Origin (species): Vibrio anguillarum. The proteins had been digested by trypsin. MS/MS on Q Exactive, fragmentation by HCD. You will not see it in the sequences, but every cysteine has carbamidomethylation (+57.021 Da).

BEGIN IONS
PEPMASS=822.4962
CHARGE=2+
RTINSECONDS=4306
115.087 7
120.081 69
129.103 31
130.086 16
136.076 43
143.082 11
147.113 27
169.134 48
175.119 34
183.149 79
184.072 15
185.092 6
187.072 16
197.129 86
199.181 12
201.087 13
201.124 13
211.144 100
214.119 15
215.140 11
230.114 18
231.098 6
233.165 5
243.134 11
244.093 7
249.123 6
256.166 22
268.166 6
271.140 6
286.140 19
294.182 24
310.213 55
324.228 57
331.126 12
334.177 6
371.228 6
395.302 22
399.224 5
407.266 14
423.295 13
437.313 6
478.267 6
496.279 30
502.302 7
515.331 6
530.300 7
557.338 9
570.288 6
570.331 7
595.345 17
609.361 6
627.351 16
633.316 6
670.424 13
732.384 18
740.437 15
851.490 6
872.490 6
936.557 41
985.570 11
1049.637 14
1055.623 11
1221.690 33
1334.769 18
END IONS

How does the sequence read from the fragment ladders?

The 2+ precursor ion, m/z 822.4962, has neutral mass 1642.978 Da.

Starting from water plus a proton (19.018), the y series reads from the C-terminus:
y1 147.113: +128.095 = K
y2 294.182: +147.069 = F
y3 407.266: +113.084 = L/I
y4 570.331: +163.065 = Y
y5 627.351: +57.020 = G
y6 740.437: +113.086 = L/I
y8 936.557: +196.120 = perhaps P + V (order unknown)
y9 1049.637: +113.080 = L/I
y11 1221.690: +172.053 = perhaps D + G (order unknown)
y12 1334.769: +113.079 = L/I
Between the last y ion and the whole peptide (MH+): 309.22 = a gap that this step does not resolve

Take a proton (1.007) as the start and read the b series from the N-terminus:
b2 197.129: +196.122 = perhaps P + V (order unknown)
b3 310.213: +113.084 = L/I
b4 423.295: +113.082 = L/I
b6 595.345: +172.050 = perhaps D + G (order unknown)

Putting the steps together: {196.122}LL{172.050}L{196.120}LGYLFK. This is not a full sequence. L stands for leucine or isoleucine, which have the same mass.

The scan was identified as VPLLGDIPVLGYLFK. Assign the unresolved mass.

196.122 = VP (calculated 196.121)
172.050 = GD (calculated 172.048)
196.120 = PV (calculated 196.121)
Calculated mass 1642.970 Da; observed 1642.978 Da.

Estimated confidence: 99%
Fragment matches: 211.14 = int PL, 197.13 = b2, 183.15 = int PL-CO, 120.08 = imm(F), 324.23 = int PLL, 310.21 = b3, 169.13 = a2, 136.08 = imm(Y), 936.56 = y8, 1221.69 = y11, 129.10 = y1-H2O, 496.28 = int PLLGD, 147.11 = y1, 294.18 = y2, 395.30 = a4, 286.14 = int LGD, 1334.77 = y12, 595.35 = b6, 627.35 = y5, 130.09 = y1-NH3, 740.44 = y6, 407.27 = y3, 1049.64 = y9, 423.30 = b4, 530.30 = int PVLGY, 570.33 = y4, 334.18 = int LGY, 609.36 = int PLLGDI, 399.22 = int LLGD